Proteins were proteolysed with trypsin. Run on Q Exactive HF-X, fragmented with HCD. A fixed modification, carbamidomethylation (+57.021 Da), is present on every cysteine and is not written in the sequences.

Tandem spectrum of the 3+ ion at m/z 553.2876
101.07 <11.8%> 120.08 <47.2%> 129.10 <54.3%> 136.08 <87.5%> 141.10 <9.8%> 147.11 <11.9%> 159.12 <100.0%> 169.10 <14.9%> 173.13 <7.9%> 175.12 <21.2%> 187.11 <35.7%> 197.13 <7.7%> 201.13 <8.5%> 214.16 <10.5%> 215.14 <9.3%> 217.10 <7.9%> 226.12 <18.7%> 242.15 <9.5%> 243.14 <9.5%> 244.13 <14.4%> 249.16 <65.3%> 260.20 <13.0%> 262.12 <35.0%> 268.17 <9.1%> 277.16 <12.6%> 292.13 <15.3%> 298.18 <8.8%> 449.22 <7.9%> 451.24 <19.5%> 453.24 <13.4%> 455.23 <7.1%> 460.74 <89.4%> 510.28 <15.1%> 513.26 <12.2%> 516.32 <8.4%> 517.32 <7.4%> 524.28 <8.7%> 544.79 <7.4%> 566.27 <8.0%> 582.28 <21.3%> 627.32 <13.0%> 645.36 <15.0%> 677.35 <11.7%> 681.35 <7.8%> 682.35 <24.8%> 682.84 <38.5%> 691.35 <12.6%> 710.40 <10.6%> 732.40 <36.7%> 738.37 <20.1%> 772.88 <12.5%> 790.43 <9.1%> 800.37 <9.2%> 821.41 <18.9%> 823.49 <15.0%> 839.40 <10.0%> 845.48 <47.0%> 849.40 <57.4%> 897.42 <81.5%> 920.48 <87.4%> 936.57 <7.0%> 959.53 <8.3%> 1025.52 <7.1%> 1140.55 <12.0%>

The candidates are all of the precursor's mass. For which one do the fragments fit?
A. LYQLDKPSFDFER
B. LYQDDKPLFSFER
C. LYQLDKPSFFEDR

Answer A: LYQLDKPSFDFER.

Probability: 0.99
Ions assigned: 101.07 (imm Q), 120.08 (imm F), 136.08 (imm Y), 175.12 (y1), 226.12 (y3 2+), 249.16 (a2), 277.16 (b2), 449.22 (y7 2+), 451.24 (y3), 513.26 (y8 2+), 566.27 (y4), 627.32 (y10 2+), 682.35 (y11-H2O 2+), 682.84 (y11-NH3 2+), 691.35 (y11 2+), 772.88 (y12 2+), 800.37 (y6), 897.42 (y7), 1025.52 (y8), 1140.55 (y9)
Looks chimeric with: FNLSEEIVR/2 at m/z 553.81, with 262.12 (b2), 516.32 (y4), 645.36 (y5), 732.40 (y6), 959.53 (y8)